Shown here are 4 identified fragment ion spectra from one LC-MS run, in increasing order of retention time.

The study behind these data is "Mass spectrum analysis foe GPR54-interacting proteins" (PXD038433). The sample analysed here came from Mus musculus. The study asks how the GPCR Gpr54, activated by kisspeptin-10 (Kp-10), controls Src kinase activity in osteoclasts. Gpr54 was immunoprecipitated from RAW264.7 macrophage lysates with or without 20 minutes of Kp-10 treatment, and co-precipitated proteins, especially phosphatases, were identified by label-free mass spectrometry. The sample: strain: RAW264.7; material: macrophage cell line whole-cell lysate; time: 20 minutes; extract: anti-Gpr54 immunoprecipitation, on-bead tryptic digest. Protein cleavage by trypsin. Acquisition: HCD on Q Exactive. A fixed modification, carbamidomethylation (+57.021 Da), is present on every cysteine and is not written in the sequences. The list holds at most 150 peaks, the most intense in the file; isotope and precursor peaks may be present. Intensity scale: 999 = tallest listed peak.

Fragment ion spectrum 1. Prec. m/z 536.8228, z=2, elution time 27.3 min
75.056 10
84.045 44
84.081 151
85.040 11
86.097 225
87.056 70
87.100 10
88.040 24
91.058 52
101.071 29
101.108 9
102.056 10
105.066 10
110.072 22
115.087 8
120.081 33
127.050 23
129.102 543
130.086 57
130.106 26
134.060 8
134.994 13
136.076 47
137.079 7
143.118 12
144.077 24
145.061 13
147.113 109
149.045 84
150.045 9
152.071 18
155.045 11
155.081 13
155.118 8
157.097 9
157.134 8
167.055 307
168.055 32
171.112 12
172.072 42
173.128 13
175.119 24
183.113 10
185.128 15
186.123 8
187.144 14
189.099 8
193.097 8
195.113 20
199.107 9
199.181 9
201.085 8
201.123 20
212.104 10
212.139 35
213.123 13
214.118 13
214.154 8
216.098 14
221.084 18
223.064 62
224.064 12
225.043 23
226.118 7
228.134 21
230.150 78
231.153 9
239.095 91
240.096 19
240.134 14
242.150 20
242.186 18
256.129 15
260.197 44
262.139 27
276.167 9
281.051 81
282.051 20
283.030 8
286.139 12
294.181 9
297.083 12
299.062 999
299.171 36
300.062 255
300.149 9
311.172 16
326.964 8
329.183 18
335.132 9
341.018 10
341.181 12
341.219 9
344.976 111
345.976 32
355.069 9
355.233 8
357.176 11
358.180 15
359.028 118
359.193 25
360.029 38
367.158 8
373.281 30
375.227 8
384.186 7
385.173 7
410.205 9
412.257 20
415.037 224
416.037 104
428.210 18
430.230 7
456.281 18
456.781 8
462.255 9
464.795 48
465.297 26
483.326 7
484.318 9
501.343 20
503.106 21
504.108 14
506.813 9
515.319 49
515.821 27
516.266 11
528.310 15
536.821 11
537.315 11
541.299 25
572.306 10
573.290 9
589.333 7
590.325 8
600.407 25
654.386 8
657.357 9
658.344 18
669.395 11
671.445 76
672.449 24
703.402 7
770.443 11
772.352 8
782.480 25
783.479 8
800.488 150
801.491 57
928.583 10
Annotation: 147.11 is y1 +K, 260.20 is y2 +L, 373.28 is y3 +L, 501.34 is y4 +Q, 600.41 is y5 +V, 671.45 is y6 +A, 800.49 is y7 +E, 928.58 is y8 +K, 464.80 is y8 2+, 145.06 is b1 +[Carbamyl]-T, 572.31 is b5, 129.10 is y1-H2O, 130.09 is y1-NH3, 242.19 is y2-H2O, 483.33 is y4-H2O, 484.32 is y4-NH3, 782.48 is y7-H2O, 456.28 is y8-NH3 2+, 256.13 is b2-NH3, 384.19 is b3-H2O, 385.17 is b3-NH3, 528.31 is parent-NH3 2+, 536.82 is parent 2+, 84.05 is imm. E-H2O, 84.08 is imm. K-NH3, 86.10 is imm. L/I, 101.07 is imm. Q, 101.11 is imm. K, 102.06 is imm. E, 87.10 is imm. L/I M+1, 130.11 is y1-H2O M+1, 456.78 is y8-NH3 2+ M+1, 465.30 is y8 2+ M+1, 672.45 is y6 M+1, 783.48 is y7-H2O M+1, 801.49 is y7 M+1
Peptide: [Carbamyl]-TKEAVQLLK - 90%
Chemical formula: C47H85N13O15
Monoisotopic mass: 1071.6288 Da
Error: +2.1 ppm
Residues whose order the peaks leave open: none

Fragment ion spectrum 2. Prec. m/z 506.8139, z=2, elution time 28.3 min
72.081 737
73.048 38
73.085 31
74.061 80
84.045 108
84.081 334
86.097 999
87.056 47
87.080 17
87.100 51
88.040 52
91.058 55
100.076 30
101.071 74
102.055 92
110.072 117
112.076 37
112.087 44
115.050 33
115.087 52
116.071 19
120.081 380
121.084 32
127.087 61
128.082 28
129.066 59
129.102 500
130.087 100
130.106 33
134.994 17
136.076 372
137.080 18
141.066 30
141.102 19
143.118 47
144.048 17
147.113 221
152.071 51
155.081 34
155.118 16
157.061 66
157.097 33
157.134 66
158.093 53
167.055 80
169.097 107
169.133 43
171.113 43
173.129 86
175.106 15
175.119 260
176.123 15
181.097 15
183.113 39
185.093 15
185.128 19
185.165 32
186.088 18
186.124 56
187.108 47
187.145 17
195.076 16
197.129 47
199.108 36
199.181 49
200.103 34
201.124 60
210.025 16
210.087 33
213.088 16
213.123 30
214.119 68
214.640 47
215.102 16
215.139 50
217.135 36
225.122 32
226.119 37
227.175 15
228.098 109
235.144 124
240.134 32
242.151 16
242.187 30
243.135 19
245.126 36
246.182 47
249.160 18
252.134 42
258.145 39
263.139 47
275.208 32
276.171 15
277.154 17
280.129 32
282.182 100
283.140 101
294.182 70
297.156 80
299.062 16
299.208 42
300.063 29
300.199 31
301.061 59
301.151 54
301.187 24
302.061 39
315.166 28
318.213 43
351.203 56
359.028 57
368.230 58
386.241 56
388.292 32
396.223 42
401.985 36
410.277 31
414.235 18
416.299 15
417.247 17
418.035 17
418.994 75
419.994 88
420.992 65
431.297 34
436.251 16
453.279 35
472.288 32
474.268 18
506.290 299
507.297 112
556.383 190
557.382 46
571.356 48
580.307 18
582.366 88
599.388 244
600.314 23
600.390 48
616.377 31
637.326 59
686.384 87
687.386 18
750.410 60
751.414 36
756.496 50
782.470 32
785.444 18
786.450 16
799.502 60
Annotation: 147.11 is y1 +K, 318.21 is y2 +K[Carbamyl], 431.30 is y3 +L, 599.39 is y5 +PA, 300.20 is y5 2+, 799.50 is y7 +SL, 115.05 is b2 +GG, 214.12 is b3 +V, 301.15 is b4 +S, 414.24 is b5 +L, 129.10 is y1-H2O, 130.09 is y1-NH3, 301.19 is y2-NH3, 582.37 is y5-NH3, 782.47 is y7-NH3, 283.14 is b4-H2O, 396.22 is b5-H2O, 87.06 is a2, 186.12 is a3, 386.24 is a5, 282.18 is internal-LPA, 453.28 is internal-PALK[Carbamyl], 72.08 is imm. V, 84.08 is imm. K-NH3, 86.10 is imm. L/I, 73.09 is imm. V M+1, 87.10 is imm. L/I M+1, 130.11 is y1-H2O M+1, 600.39 is y5 M+1
Peptide: GGVSLPALK[Carbamyl]K - 90%
Chemical formula: C45H81N13O13
Monoisotopic mass: 1011.6077 Da
Error: +5.5 ppm
Residues whose order the peaks leave open: P6-A7

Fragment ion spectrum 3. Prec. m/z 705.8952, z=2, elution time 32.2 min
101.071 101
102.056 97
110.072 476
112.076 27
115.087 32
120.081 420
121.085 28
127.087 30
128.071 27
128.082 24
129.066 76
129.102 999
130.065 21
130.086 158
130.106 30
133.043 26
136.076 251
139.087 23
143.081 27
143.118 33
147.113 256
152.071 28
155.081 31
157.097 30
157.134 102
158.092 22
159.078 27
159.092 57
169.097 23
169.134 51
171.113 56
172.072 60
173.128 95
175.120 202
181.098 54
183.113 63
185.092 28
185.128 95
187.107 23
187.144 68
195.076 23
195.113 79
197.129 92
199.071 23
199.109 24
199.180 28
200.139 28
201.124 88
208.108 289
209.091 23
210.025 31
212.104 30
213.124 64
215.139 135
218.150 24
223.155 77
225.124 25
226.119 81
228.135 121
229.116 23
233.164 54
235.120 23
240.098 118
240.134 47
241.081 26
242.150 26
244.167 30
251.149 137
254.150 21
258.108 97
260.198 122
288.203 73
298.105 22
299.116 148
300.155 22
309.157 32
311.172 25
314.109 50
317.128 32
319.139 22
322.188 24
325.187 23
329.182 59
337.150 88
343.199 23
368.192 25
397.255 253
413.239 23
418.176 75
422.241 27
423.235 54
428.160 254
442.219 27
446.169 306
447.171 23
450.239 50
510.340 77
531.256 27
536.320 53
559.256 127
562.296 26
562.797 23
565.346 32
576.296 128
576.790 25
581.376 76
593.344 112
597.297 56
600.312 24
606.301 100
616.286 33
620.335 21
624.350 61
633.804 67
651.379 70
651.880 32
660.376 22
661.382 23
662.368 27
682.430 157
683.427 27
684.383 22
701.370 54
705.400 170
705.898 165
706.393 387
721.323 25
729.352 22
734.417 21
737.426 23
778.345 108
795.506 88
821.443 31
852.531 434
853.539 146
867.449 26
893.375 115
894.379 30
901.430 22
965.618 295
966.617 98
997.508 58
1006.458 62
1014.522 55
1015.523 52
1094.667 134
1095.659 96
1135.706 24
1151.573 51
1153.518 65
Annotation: 147.11 is y1 +K, 260.20 is y2 +I, 397.26 is y3 +H, 510.34 is y4 +L, 581.38 is y5 +A, 682.43 is y6 +T, 795.51 is y7 +I, 852.53 is y8 +G, 965.62 is y9 +L, 1094.67 is y10 +E, 317.13 is b2 +[Formyl]-CK, 446.17 is b3 +E, 559.26 is b4 +L, 616.29 is b5 +G, 729.35 is b6 +I, 901.43 is b8 +TA, 1014.52 is b9 +L, 1151.57 is b10 +H, 576.30 is b10 2+, 129.10 is y1-H2O, 130.09 is y1-NH3, 299.12 is b2-H2O, 428.16 is b3-H2O, 442.22 is b8-H2O 2+, 997.51 is b9-NH3, 418.18 is a3, 531.26 is a4, 701.37 is a6, 705.90 is parent 2+, 300.16 is internal-ELG, 322.19 is internal-ALH, 343.20 is internal-GITA, 413.24 is internal-ELGI, 423.24 is internal-TALH, 102.06 is imm. E, 110.07 is imm. H, 133.04 is imm. C(cam), 130.11 is y1-H2O M+1, 447.17 is b3 M+1, 683.43 is y6 M+1, 853.54 is y8 M+1, 966.62 is y9 M+1, 1015.52 is b9 M+1
Peptide: [Formyl]-CKELGITALHIK - 85%
Chemical formula: C62H107N17O18S
Monoisotopic mass: 1409.7701 Da
Error: +4.1 ppm
Residues whose order the peaks leave open: C1-K2

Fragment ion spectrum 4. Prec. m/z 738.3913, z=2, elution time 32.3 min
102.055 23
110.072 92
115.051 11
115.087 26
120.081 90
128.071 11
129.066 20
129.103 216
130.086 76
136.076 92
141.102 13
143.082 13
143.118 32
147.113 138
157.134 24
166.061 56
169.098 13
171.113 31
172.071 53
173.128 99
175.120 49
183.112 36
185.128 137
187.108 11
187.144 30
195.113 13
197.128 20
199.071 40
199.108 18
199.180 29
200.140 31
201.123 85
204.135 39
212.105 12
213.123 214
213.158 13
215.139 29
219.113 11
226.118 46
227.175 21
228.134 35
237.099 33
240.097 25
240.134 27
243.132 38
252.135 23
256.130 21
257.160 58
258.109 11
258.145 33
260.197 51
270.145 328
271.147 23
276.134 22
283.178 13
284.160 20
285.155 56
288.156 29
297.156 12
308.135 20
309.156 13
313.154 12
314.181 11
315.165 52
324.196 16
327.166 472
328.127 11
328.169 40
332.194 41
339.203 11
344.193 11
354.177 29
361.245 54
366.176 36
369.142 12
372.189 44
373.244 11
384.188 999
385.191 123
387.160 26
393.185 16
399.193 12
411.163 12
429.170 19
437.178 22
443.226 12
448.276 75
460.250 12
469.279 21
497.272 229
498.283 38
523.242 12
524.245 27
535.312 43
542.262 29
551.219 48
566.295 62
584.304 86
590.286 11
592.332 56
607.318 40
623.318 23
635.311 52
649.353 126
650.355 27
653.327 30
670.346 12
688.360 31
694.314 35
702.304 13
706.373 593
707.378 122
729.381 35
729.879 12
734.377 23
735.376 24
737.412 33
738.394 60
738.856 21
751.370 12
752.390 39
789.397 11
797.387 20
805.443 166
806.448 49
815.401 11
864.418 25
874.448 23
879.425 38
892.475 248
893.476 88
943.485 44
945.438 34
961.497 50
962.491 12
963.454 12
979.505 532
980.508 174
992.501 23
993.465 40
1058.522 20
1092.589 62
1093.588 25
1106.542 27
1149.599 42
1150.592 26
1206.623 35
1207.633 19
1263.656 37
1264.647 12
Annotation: 147.11 is y1 +K, 260.20 is y2 +I, 361.25 is y3 +T, 448.28 is y4 +S, 535.31 is y5 +S, 592.33 is y6 +G, 649.35 is y7 +G, 706.37 is y8 +G, 805.44 is y9 +V, 892.48 is y10 +S, 979.51 is y11 +S, 1092.59 is y12 +L, 1206.62 is y14 +GG, 1263.66 is y15 +G, 213.12 is b2 +[Formyl]-AI, 270.15 is b3 +G, 327.17 is b4 +G, 384.19 is b5 +G, 497.27 is b6 +L, 584.30 is b7 +S, 129.10 is y1-H2O, 130.09 is y1-NH3, 688.36 is y8-H2O, 961.50 is y11-H2O, 195.11 is b2-H2O, 252.14 is b3-H2O, 309.16 is b4-H2O, 366.18 is b5-H2O, 566.30 is b7-H2O, 653.33 is b8-H2O, 752.39 is b9-H2O, 185.13 is a2, 469.28 is a6, 729.38 is parent-H2O 2+, 738.39 is parent 2+, 115.05 is internal-GG, 143.12 is internal-IG-CO, 169.10 is internal-SV-H2O, 171.11 is internal-IG, 172.07 is internal-GGG, 173.13 is internal-LS-CO, 183.11 is internal-LS-H2O, 187.11 is internal-SV, 187.14 is internal-TI-CO, 197.13 is internal-TI-H2O, 201.12 is internal-LS, 215.14 is internal-TI, 228.13 is internal-IGG, 240.13 is internal-GLS-H2O, 258.15 is internal-GLS, 285.16 is internal-IGGG, 288.16 is internal-LSS, 315.17 is internal-GGLS, 271.15 is b3 M+1, 328.17 is b4 M+1, 385.19 is b5 M+1, 650.36 is y7 M+1, 707.38 is y8 M+1, 729.88 is parent-H2O 2+ M+1, 806.45 is y9 M+1, 893.48 is y10 M+1, 980.51 is y11 M+1, 1093.59 is y12 M+1, 1207.63 is y14 M+1
Peptide: [Formyl]-AIGGGLSSVGGGSSTIK - 90%
Chemical formula: C61H106N18O24
Monoisotopic mass: 1474.7627 Da
Error: +3.6 ppm
Residues whose order the peaks leave open: A1-I2